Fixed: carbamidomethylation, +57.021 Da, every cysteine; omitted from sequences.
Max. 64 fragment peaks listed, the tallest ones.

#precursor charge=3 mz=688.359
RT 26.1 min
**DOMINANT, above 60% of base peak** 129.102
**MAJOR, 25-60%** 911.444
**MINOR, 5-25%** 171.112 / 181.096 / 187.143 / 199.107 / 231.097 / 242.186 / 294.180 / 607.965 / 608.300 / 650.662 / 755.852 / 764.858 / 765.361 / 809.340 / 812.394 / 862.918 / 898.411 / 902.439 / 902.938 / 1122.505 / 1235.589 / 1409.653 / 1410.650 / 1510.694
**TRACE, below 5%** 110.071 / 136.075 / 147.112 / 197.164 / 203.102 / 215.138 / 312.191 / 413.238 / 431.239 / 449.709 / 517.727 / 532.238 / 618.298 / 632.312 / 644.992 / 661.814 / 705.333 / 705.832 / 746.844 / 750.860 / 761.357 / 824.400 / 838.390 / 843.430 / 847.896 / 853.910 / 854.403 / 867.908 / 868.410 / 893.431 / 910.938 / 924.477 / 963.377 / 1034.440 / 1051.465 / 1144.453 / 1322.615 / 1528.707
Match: IKPTITSSLAH[Oxidation]HESNHFK - 0.90
Mods: oxidation on H11
Formula: C91H143N27O28
Backbone bonds with an ion: 16 of 17
Residues the ladder does not order: S14-N15
Ions assigned:
mz,ion
147.112,y1
294.180,y2
431.239,y3
632.312,y5
761.357,y6
898.411,y7
449.709,y7++
1051.465,y8
1122.505,y9
1235.589,y10
618.298,y10++
1322.615,y11
661.814,y11++
1409.653,y12
705.333,y12++
1510.694,y13
755.852,y13++
812.394,y14++
862.918,y15++
911.444,y16++
607.965,y16+++
650.662,y17+++
242.186,b2
129.102,y1-H2O
1034.440,y8-NH3
517.727,y8-NH3++
746.844,y13-H2O++
853.910,y15-H2O++
854.403,y15-NH3++
902.439,y16-H2O++
902.938,y16-NH3++
171.112,int PT-CO
181.096,int PT-H2O
187.143,int TI-CO
199.107,int PT
215.138,int TI
312.191,int PTI
413.238,int PTIT
110.071,immonium H
608.300,y16+++ isotope
705.832,y12++ isotope
1410.650,y12 isotope

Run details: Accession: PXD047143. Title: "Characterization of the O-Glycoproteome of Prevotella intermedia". Taxon: Prevotella intermedia ATCC 25611 = DSM 20706. Experimental condition: strain: ATCC 25611. Enzyme used for proteolysis: trypsin. Instrument for these spectra: Orbitrap Fusion Lumos.